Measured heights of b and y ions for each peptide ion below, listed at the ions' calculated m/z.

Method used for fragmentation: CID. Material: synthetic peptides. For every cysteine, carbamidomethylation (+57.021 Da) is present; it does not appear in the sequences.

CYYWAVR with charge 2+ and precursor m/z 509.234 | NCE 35
175.12	9	y1
324.10	41	b2
345.22	36	y3
347.69	4	y5(2+)
429.22	1	y6(2+)
487.16	43	b3
531.30	70	y4
673.24	6	b4
694.37	100	y5
744.28	6	b5
843.35	9	b6
857.43	5	y6

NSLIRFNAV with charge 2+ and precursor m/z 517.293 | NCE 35
189.12	4	y2
202.08	10	b2
292.68	1	b5(2+)
303.17	2	y3
315.17	33	b3
360.21	1	y6(2+)
366.21	1	b6(2+)
416.76	5	y7(2+)
423.24	4	b7(2+)
428.25	16	b4
450.23	100	y4
458.75	61	b8(2+)
460.27	5	y8(2+)
584.35	13	b5
606.34	33	y5
719.42	55	y6
731.42	6	b6
832.50	25	y7
845.46	12	b7
916.50	8	b8
919.54	1	y8

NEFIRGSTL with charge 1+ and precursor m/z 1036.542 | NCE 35
391.16	32	b3
504.25	2	b4
533.30	6	y5
646.39	3	y6
660.35	59	b5
717.37	2	b6
793.46	100	y7
804.40	6	b7
905.45	19	b8
922.50	9	y8

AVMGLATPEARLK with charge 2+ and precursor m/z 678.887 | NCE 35
260.20	5	y2
302.15	6	b3
357.22	3	y6(2+)
359.17	9	b4
407.74	2	y7(2+)
416.30	5	y3
443.26	4	y8(2+)
472.26	22	b5
487.34	20	y4
499.80	5	y9(2+)
528.31	23	y10(2+)
543.30	13	b6
549.29	2	b11(2+)
593.83	66	y11(2+)
605.83	3	b12(2+)
616.38	8	y5
643.37	10	y12(2+)
644.34	18	b7
713.43	100	y6
741.40	1	b8
814.48	65	y7
870.44	3	b9
885.52	78	y8
941.48	1	b10
998.60	7	y9
1055.62	16	y10
1097.58	3	b11
1186.66	6	y11
1210.66	6	b12

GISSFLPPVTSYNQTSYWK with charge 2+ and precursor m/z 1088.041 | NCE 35
333.19	1	y2
345.18	1	b4
492.25	2	b5
496.26	1	y3
583.29	1	y4
588.77	1	y9(2+)
605.33	7	b6
684.34	1	y5
688.83	1	y11(2+)
702.38	1	b7
737.35	1	y12(2+)
785.88	45	y13(2+)
799.43	3	b8
812.39	1	y6
842.42	5	y14(2+)
898.50	6	b9
915.96	1	y15(2+)
926.44	2	y7
959.47	1	y16(2+)
999.55	5	b10
1002.99	2	y17(2+)
1059.53	1	y18(2+)
1176.53	6	y9
1249.65	1	b12
1277.58	10	y10
1363.69	1	b13
1376.65	1	y11
1473.70	6	y12
1491.75	1	b14
1570.75	100	y13
1592.80	1	b15
1679.83	1	b16
1683.84	7	y14
1830.91	1	y15
1842.89	1	b17
1917.94	1	y16

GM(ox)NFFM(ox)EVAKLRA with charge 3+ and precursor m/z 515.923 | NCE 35
180.12	1	y3(2+)
205.06	5	b2
244.17	1	y4(2+)
246.16	1	y2
279.69	1	y5(2+)
319.11	2	b3
329.22	1	y6(2+)
359.24	1	y3
393.75	1	y7(2+)
466.18	8	b4
467.26	15	y8(2+)
487.34	2	y4
540.80	33	y9(2+)
558.37	1	y5
613.24	1	b5
614.33	13	y10(2+)
650.81	1	b11(2+)
657.44	1	y6
671.35	100	y11(2+)
728.86	1	b12(2+)
744.87	1	y12(2+)
760.28	1	b6
786.48	1	y7
889.32	1	b7
933.52	1	y8
988.39	1	b8
1059.43	1	b9
1080.59	1	y9

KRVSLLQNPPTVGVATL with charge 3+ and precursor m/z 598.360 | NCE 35
233.15	9	y2
285.20	1	b2
292.70	1	b5(2+)
304.19	3	y3
349.24	1	b6(2+)
384.27	1	b3
403.26	1	y4
413.27	7	b7(2+)
460.28	2	y5
470.29	11	b8(2+)
518.82	7	b9(2+)
559.34	1	y6
567.34	1	b10(2+)
584.39	1	b5
617.87	4	b11(2+)
660.39	1	y7
667.40	11	b12(2+)
695.91	5	b13(2+)
697.47	3	b6
745.45	60	b14(2+)
757.45	1	y8
780.96	100	b15(2+)
825.53	4	b7
831.49	92	b16(2+)
854.50	1	y9
939.57	5	b8
968.54	1	y10
1036.63	1	b9
1096.60	1	y11
1133.68	1	b10
1209.68	1	y12
1390.82	1	b13

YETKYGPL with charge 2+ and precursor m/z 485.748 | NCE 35
229.15	2	y2
286.18	1	y3
289.17	1	y5(2+)
293.11	38	b2
339.69	1	y6(2+)
343.16	1	b5(2+)
371.67	1	b6(2+)
394.16	4	b3
404.22	1	y7(2+)
420.20	3	b7(2+)
449.24	4	y4
522.26	1	b4
577.33	6	y5
678.38	100	y6
685.32	1	b5
742.34	2	b6
807.42	5	y7
839.39	1	b7

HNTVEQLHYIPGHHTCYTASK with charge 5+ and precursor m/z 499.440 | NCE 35
147.11	1	y1
153.09	1	y3(2+)
177.08	1	b3(2+)
203.62	5	y4(2+)
226.62	7	b4(2+)
234.14	4	y2
252.11	9	b2
285.15	2	y5(2+)
291.14	7	b5(2+)
305.18	15	y3
320.49	1	b8(3+)
323.15	1	y8(3+)
353.16	20	b3
355.17	2	b6(2+)
365.17	1	y6(2+)
368.83	4	y9(3+)
374.85	1	b9(3+)
406.23	19	y4
411.71	1	b7(2+)
415.69	10	y7(2+)
420.19	25	y11(3+)
444.89	1	b11(3+)
452.23	11	b4
463.90	6	b12(3+)
480.24	10	b8(2+)
484.22	9	y8(2+)
509.59	3	b13(3+)
512.24	1	y13(3+)
555.27	9	b14(3+)
557.93	12	y14(3+)
561.77	28	b9(2+)
569.29	10	y5
581.26	13	y10(2+)
581.27	13	b5
588.96	2	b15(3+)
595.62	15	y15(3+)
618.31	21	b10(2+)
629.79	50	y11(2+)
638.31	15	y16(3+)
666.84	2	b11(2+)
681.32	100	y17(3+)
686.33	2	y12(2+)
695.35	3	b12(2+)
696.66	15	b17(3+)
709.33	4	b6
714.35	5	y18(3+)
729.32	1	y6
730.34	3	b18(3+)
748.03	2	y19(3+)
754.02	3	b19(3+)
763.88	6	b13(2+)
767.86	5	y13(2+)
822.41	1	b7
830.37	1	y7
832.41	1	b14(2+)
836.39	2	y14(2+)
882.93	1	b15(2+)
892.93	1	y15(2+)
956.96	1	y16(2+)
959.47	1	b8
967.43	1	y8
1122.53	1	b9
1130.52	1	b19(2+)
1235.62	1	b10

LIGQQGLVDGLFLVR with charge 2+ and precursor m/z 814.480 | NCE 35
227.18	1	b2
274.19	9	y2
284.20	2	b3
387.27	22	y3
410.24	4	y7(2+)
412.26	9	b4
516.32	1	y9(2+)
534.34	46	y4
540.31	15	b5
544.83	1	y10(2+)
597.34	7	b6
608.86	9	y11(2+)
647.42	9	y5
672.89	6	y12(2+)
701.40	47	y13(2+)
704.45	83	y6
710.42	19	b7
757.94	16	y14(2+)
809.49	1	b8
819.47	37	y7
918.54	93	y8
924.51	26	b9
981.54	6	b10
1031.62	21	y9
1088.65	100	y10
1094.62	17	b11
1216.70	45	y11
1241.69	15	b12
1344.76	1	y12
1354.77	11	b13
1401.78	19	y13
1453.84	12	b14
1514.87	1	y14

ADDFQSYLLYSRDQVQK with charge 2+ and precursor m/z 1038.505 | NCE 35
302.10	3	b3
374.24	7	y3
449.17	4	b4
502.30	22	y4
512.26	1	y8(2+)
577.23	8	b5
617.33	11	y5
625.35	2	y10(2+)
664.26	6	b6
706.88	3	y11(2+)
730.35	1	b12(2+)
750.40	17	y12(2+)
773.43	22	y6
787.86	2	b13(2+)
827.32	12	b7
851.89	7	b14(2+)
860.46	88	y7
940.40	15	b8
965.45	5	b16(2+)
1002.99	4	y16(2+)
1023.52	100	y8
1053.49	9	b9
1136.61	90	y9
1216.55	7	b10
1249.69	66	y10
1303.58	3	b11
1412.75	31	y11
1459.69	16	b12
1499.79	41	y12
1574.71	70	b13
1627.84	6	y13
1702.77	22	b14
1774.91	8	y14
1801.84	61	b15
1929.90	14	b16

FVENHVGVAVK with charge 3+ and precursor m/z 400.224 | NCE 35
147.11	9	y1
159.11	1	y3(2+)
208.65	1	y4(2+)
237.16	1	y5(2+)
246.18	2	y2
247.14	25	b2
286.69	2	y6(2+)
314.15	7	b5(2+)
317.22	3	y3
363.68	11	b6(2+)
376.19	14	b3
392.19	27	b7(2+)
412.24	10	y8(2+)
416.29	3	y4
473.31	19	y5
476.76	100	y9(2+)
477.25	71	b9(2+)
490.23	3	b4
526.30	28	y10(2+)
526.78	21	b10(2+)
572.38	8	y6
627.29	5	b5
709.44	2	y7
726.36	1	b6
823.48	1	y8
882.45	1	b8
953.48	1	b9

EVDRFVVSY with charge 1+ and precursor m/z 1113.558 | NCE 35
344.15	1	b3
368.18	1	y3
467.25	1	y4
500.25	9	b4
614.32	1	y5
647.31	4	b5
746.38	8	b6
770.42	100	y6
845.45	13	b7
885.45	4	y7
932.48	30	b8
984.51	29	y8

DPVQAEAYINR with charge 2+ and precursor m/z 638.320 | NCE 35
213.09	17	b2
289.16	9	y2
312.16	25	b3
383.20	2	y6(2+)
402.25	34	y3
440.21	41	b4
482.75	7	y8(2+)
511.25	48	b5
532.28	43	y9(2+)
565.31	44	y4
580.81	19	y10(2+)
711.33	18	b7
765.39	65	y6
836.43	99	y7
874.39	17	b8
964.48	100	y8
987.48	23	b9
1063.55	4	y9